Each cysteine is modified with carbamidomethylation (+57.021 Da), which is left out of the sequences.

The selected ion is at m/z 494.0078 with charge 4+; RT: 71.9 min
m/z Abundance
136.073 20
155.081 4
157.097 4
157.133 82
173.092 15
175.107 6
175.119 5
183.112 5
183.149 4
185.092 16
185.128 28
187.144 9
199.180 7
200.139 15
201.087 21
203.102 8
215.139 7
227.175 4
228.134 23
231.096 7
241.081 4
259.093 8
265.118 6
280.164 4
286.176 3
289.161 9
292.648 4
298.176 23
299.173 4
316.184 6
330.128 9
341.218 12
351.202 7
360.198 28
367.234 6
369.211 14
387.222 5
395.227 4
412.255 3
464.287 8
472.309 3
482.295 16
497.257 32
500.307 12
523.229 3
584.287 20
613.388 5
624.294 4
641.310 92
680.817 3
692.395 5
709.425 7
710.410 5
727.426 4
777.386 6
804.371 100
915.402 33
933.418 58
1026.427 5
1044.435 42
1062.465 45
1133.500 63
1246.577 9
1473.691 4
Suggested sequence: AITTLLNLAEEYGSHANR
Conf.: 99%
Not ruled out: none in contention
Modifications: none; Mass error: +0.3 ppm; Bonds covered: 16 of 17; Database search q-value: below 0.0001; Protein match: DNA ligase (SMACR_00082, A0A8S8ZKB7); Position in protein: 335-352; Order not shown by the fragments: A1-I2
What each peak is:
136.073  imm(Y)
157.133  a2
173.092  internal AE-CO
175.107  internal TT-CO
175.119  y1
185.092  internal TT-H2O
185.128  b2
187.144  internal IT-CO
199.180  internal LL-CO
200.139  internal LN-CO
201.087  internal AE
203.102  internal TT
215.139  internal IT
227.175  internal LL
228.134  internal LN
231.096  internal EE-CO
241.081  internal EE-H2O
259.093  internal EE
286.176  b3
289.161  y2
292.648  y5++
298.176  internal ITT-H2O
299.173  internal NLA
316.184  internal ITT
330.128  internal AEE
341.218  internal LLN
360.198  y3
369.211  b4-H2O
387.222  b4
412.255  internal LNLA
472.309  a5
482.295  b5-H2O
497.257  y4
500.307  b5
584.287  y5
613.388  b6
624.294  y6-NH3
641.310  y6
680.817  y12++
709.425  b7-H2O
710.410  b7-NH3
727.426  b7
804.371  y7
915.402  y8-H2O
933.418  y8
1044.435  y9-H2O
1062.465  y9
1133.500  y10
1246.577  y11
1473.691  y13

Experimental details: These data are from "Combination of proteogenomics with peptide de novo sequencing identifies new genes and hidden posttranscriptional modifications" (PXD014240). Organism: Sordaria macrospora. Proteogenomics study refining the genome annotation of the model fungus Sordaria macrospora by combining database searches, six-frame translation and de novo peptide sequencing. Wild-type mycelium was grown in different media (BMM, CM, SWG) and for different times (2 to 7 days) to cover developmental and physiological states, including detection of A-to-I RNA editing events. Experimental condition: strain: R19027 (wild type); genotype: wild type; genome: PRJNA391581; material: mycelium; time: 7 days; medium: BMM liquid medium; method: trypsin digestion, pH 8. Cleaved with trypsin.